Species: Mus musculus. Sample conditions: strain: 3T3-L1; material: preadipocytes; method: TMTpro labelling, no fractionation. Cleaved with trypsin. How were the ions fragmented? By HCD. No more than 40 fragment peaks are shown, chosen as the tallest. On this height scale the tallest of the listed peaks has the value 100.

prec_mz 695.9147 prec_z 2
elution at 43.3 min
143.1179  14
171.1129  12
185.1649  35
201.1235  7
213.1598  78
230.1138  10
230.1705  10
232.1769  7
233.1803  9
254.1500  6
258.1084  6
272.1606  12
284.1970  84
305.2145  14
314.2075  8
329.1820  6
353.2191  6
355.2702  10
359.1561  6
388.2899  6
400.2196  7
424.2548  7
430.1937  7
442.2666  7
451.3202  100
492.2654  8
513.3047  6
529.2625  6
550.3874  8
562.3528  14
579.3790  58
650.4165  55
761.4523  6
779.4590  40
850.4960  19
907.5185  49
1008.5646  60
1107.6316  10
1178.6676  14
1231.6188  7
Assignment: IVAVTGAEAQK[TMTpro] 99%
Mods: a TMTpro tag on K11
Molecular formula: C55[13C]7H108N14[15N]2O19
Mass error: -0.3 ppm
Protein match: Alanine--tRNA ligase, cytoplasmic (Aars1, Q8BGQ7)
Protein's organism: Mus musculus
Stretches of unproven order: I1-V2
What each peak is:
* 451.3202 = y1
* 284.1970 = b3
* 213.1598 = b2
* 1008.5646 = y7
* 579.3790 = y2
* 650.4165 = y3
* 907.5185 = y6
* 779.4590 = y4
* 185.1649 = a2
* 850.4960 = y5
* 143.1179 = VA-CO internal
* 305.2145 = cleaved tag
* 1178.6676 = y9
* 562.3528 = y2-NH3
* 272.1606 = AVT internal
* 171.1129 = VA internal
* 1107.6316 = y8
* 230.1138 = TGA internal
* 201.1235 = VT internal
* 254.1500 = AVT-H2O internal
* 761.4523 = y4-H2O
* 258.1084 = GAE internal
* 329.1820 = AVTG internal
* 359.1561 = TGAE internal